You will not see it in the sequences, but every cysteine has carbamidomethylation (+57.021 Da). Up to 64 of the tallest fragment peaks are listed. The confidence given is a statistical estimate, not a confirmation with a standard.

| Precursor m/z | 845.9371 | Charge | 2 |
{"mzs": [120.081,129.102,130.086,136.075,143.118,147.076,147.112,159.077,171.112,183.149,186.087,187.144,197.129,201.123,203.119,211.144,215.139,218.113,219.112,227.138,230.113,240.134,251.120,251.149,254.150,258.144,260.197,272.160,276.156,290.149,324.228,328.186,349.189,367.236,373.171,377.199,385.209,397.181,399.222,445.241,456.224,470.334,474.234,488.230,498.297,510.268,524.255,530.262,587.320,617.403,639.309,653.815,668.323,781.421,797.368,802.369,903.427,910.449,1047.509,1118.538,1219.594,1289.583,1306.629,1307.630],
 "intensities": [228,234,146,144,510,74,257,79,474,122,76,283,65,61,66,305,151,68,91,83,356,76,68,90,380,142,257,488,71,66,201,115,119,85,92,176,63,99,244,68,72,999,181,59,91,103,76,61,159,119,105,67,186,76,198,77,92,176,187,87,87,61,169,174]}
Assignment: GITISTAHVE[Methyl]YQTEK
Probability correct: 50%
Fragment matches: 129.102 (y1-H2O), 130.086 (y1-NH3), 136.075 (imm Y), 143.118 (a2), 147.112 (y1), 171.112 (b2), 254.150 (b3-H2O), 258.144 (y2-H2O), 272.160 (b3), 276.156 (y2), 367.236 (b4-H2O), 377.199 (y3), 397.181 (internal STAH), 488.230 (y4-NH3), 524.255 (y8++), 653.815 (y11++), 668.323 (y5), 781.421 (b8), 910.449 (y7), 1047.509 (y8), 1118.538 (y9), 1219.594 (y10), 1306.629 (y11), 1307.630 (y11 isotope)

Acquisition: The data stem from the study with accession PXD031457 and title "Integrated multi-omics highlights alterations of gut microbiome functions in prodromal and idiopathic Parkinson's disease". Experimental condition: organism: human gut metagenome; material: feces. enzyme=trypsin. Instrument of acquisition: Q Exactive HF.